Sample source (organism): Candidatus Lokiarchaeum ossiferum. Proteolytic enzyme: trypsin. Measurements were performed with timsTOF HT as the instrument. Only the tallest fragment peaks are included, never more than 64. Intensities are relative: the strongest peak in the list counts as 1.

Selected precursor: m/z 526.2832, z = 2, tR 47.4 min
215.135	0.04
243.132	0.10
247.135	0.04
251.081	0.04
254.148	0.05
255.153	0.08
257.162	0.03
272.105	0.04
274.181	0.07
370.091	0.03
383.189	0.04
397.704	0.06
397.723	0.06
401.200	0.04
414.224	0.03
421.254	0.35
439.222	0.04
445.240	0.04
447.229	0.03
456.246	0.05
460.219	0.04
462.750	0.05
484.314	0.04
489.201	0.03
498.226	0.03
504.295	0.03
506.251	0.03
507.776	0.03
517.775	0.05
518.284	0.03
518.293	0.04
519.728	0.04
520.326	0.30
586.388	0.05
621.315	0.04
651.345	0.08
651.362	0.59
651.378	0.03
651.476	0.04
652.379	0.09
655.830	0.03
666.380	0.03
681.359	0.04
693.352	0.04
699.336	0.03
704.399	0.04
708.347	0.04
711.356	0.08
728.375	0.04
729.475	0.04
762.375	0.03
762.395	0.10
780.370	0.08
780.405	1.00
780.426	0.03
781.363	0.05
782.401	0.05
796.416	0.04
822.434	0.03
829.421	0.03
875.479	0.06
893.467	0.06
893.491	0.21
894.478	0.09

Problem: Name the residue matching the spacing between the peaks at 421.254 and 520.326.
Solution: The spacing comes out at 99.072. That corresponds to valine (V), residue mass 99.068.

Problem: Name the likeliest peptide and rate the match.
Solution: GTLEMVFVR
Reliability: 99%
Other candidates: none

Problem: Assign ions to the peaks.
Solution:
780.41 y6
651.36 y5
421.25 y3
520.33 y4
893.49 y7
762.40 y6-18
243.13 int LE
875.48 y7-18
254.15 b3-18
517.78 p-17^2
401.20 b4
383.19 b4-18
257.16 y2-17